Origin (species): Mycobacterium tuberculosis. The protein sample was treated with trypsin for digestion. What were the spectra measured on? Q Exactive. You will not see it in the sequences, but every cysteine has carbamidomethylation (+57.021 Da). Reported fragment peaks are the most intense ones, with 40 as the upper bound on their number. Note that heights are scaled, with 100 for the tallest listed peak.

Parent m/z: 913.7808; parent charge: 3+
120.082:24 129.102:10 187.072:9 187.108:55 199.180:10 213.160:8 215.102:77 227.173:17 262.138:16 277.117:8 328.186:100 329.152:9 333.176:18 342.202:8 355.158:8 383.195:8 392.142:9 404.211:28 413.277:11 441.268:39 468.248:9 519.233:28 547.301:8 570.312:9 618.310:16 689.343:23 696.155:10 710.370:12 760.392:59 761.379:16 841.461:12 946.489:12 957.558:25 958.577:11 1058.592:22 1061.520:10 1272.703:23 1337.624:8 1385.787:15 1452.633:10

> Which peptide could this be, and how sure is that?
DVILESAITTIMDFEDSVAAVDAADK [very high, 99%]

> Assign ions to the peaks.
m/z 328.186: b3
m/z 215.102: b2
m/z 760.392: y8
m/z 187.108: a2
m/z 441.268: b4
m/z 519.233: y5
m/z 404.211: y4
m/z 120.082: F immonium
m/z 689.343: y7
m/z 333.176: y3
m/z 227.173: int(IL)
m/z 262.138: y2
m/z 618.310: y6
m/z 841.461: b8
m/z 946.489: y10
m/z 710.370: b7-H2O
m/z 413.277: a4
m/z 1061.520: y11
m/z 1452.633: y14
m/z 199.180: int(IL-CO)
m/z 129.102: y1-H2O
m/z 392.142: int(DFE)
m/z 570.312: b5
m/z 187.072: int(DA)
m/z 277.117: int(FE)
m/z 1337.624: y13
m/z 213.160: int(VI)

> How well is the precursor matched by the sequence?
The calculated m/z comes out at 913.7809, for an error of -0.1 ppm.

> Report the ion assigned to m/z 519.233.
The peak at m/z 519.233 comes from y5, that is, the last 5 residues (DAADK), charge 1+.

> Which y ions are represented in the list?
y2, y3, y4, y5, y6, y7, y8, y10, y11, y13 and y14.